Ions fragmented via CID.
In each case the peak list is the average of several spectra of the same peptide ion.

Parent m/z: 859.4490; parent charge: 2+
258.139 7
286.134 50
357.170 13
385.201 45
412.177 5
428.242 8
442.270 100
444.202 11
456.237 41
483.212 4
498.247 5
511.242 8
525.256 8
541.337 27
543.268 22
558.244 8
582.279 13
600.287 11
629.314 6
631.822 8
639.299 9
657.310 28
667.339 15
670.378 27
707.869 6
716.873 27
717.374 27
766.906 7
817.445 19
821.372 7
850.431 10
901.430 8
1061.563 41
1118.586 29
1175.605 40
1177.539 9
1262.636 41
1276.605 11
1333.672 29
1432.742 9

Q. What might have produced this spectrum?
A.
- DAVVASGGPFFEVPLGR 0.99

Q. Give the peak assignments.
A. 258.139: a3 | 286.134: b3 | 385.201: b4 | 428.242: a5 | 442.270: y4 | 456.237: b5 | 525.256: b6-H2O | 541.337: y5 | 543.268: b6 | 582.279: b7-H2O | 600.287: b7 | 629.314: a8 | 631.822: y12++ | 639.299: b8-H2O | 657.310: b8 | 667.339: y13++ | 670.378: y6 | 707.869: y14-H2O++ | 716.873: y14++ | 717.374: y14++ isotope | 817.445: y7 | 850.431: prec-H2O++ | 901.430: b10 | 1061.563: y9 | 1118.586: y10 | 1175.605: y11 | 1177.539: b12 | 1262.636: y12 | 1276.605: b13 | 1333.672: y13 | 1432.742: y14

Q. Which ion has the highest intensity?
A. Identity of m/z 442.270: y4 - the last 4 residues (PLGR), charge 1+.

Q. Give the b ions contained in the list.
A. b3, b4, b5, b6, b7, b8, b10, b12 and b13.